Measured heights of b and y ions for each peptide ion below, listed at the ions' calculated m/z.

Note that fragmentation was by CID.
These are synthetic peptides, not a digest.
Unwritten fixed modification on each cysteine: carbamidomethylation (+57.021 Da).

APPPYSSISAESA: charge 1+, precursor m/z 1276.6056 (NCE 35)
526.27 2 b5
613.30 2 b6
700.33 2 b7
813.41 16 b8
900.45 11 b9
914.41 3 y9
971.48 19 b10
1011.46 6 y10
1100.53 45 b11
1108.52 100 y11
1187.56 22 b12
1205.57 16 y12

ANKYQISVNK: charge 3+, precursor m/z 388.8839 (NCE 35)
147.11 2 y1
186.09 8 b2
224.13 11 y4++
239.13 8 b4++
261.16 8 y2
280.67 26 y5++
303.16 15 b5++
314.18 3 b3
344.70 7 y6++
359.70 22 b6++
360.22 43 y3
403.21 5 b7++
426.23 7 y7++
447.26 100 y4
452.75 3 b8++
477.25 10 b4
490.28 92 y8++
509.77 5 b9++
547.30 73 y9++
560.34 29 y5
605.30 23 b5
688.40 1 y6
718.39 3 b6
851.46 2 y7

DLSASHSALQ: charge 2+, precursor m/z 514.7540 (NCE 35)
147.08 7 y1
229.12 13 b2
260.16 19 y2
316.15 5 b3
331.20 2 y3
357.18 2 y7++
385.18 2 b8++
387.19 2 b4
400.70 14 y8++
418.23 3 y4
441.72 8 b9++
457.24 7 y9++
474.22 3 b5
555.29 3 y5
611.28 4 b6
642.32 14 y6
698.31 13 b7
713.36 11 y7
769.35 33 b8
800.39 40 y8
882.43 100 b9

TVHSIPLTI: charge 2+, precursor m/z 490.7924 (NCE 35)
233.15 48 y2
425.21 100 b4
443.29 67 y4
538.30 50 b5
635.35 2 b6
748.44 67 b7
849.48 44 b8

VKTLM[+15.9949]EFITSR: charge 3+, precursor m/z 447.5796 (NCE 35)
175.12 2 y1
182.10 2 y3++
228.17 5 b2
238.65 6 y4++
262.15 10 y2
295.17 4 b5++
312.18 3 y5++
359.69 6 b6++
363.20 100 y3
376.70 2 y6++
433.23 48 b7++
476.28 77 y4
489.77 64 b8++
540.29 10 b9++
557.28 20 y9++
589.34 4 b5
621.33 9 y10++
623.35 6 y5
718.38 8 b6
752.39 5 y6
865.45 22 b7
978.53 2 b8

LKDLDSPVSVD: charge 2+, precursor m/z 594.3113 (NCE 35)
233.11 11 y2
242.19 8 b2
320.15 13 y3
357.21 4 b3
385.21 4 b7++
419.21 3 y4
434.74 2 b8++
470.30 18 b4
478.26 21 b9++
516.27 53 y5
527.79 74 b10++
537.77 8 y10++
585.32 100 b5
603.30 19 y6
672.36 41 b6
718.33 10 y7
769.41 4 b7
831.41 2 y8
868.48 76 b8
946.44 13 y9
955.51 40 b9
1054.58 6 b10
1074.53 1 y10

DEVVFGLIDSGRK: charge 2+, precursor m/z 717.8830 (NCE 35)
245.08 28 b2
344.15 40 b3
360.24 3 y3
423.25 4 y8++
443.21 16 b4
447.27 54 y4
496.78 21 y9++
546.31 35 y10++
562.29 35 y5
590.28 5 b5
595.85 32 y11++
644.83 3 b12++
647.30 7 b6
660.37 23 y12++
675.38 40 y6
760.39 16 b7
788.46 19 y7
845.48 95 y8
873.47 10 b8
988.50 7 b9
992.55 100 y9
1091.62 27 y10
1190.69 3 y11
1288.65 4 b12

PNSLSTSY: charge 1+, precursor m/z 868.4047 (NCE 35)
269.11 4 y2
299.14 63 b3
370.16 6 y3
412.22 98 b4
457.19 10 y4
499.25 86 b5
570.28 20 y5
600.30 35 b6
657.31 31 y6
687.33 100 b7
771.35 10 y7